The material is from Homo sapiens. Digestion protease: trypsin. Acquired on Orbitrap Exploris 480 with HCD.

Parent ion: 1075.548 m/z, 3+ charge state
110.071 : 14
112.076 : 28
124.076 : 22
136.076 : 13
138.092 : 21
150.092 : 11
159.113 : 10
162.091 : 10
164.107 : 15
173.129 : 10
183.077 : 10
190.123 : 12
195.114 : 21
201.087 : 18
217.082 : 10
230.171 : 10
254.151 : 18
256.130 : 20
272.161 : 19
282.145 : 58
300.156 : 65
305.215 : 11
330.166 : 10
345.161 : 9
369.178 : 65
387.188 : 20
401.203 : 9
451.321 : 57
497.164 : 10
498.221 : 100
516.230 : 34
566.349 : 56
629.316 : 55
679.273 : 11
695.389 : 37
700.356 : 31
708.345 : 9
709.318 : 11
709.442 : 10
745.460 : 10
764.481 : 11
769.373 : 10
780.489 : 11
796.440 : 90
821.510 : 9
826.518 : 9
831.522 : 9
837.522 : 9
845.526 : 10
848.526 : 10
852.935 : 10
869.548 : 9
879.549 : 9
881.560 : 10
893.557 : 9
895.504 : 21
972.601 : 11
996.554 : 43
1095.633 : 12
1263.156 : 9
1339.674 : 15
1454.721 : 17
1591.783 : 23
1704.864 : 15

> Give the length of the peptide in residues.
Number of residues: 26.

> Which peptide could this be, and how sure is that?
[+42.0106]-ASVSELAC[+57.0215]IYSALILHDDEVTVTEDK[+304.2071], probability 0.99

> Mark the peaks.
110.07 immonium H, 136.08 immonium Y, 183.08 b2-18, 201.09 b2, 217.08 internal SE, 272.16 a3, 282.15 b3-18, 300.16 b3, 305.22 cleaved tag, 330.17 internal SEL, 345.16 internal LAC[+57.0215], 369.18 b4-18, 387.19 b4, 401.20 internal SELA, 451.32 y1, 497.16 internal HDDE, 498.22 b5-18, 516.23 b5, 566.35 y2, 629.32 b6, 695.39 y3, 700.36 b7, 796.44 y4, 852.94 y12^2, 895.50 y5, 996.55 y6, 1095.63 y7, 1263.16 y19^2, 1454.72 y10, 1591.78 y11, 1704.86 y12

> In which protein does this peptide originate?
Large ribosomal subunit protein P1 (RPLP1, P05386), residues 2 to 27.

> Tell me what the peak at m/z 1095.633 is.
m/z 1095.633: y7, the last 7 residues (VTVTEDK), charge 1+.

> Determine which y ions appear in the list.
y1, y2, y3, y4, y5, y6, y7, y10, y11, y12 and y19.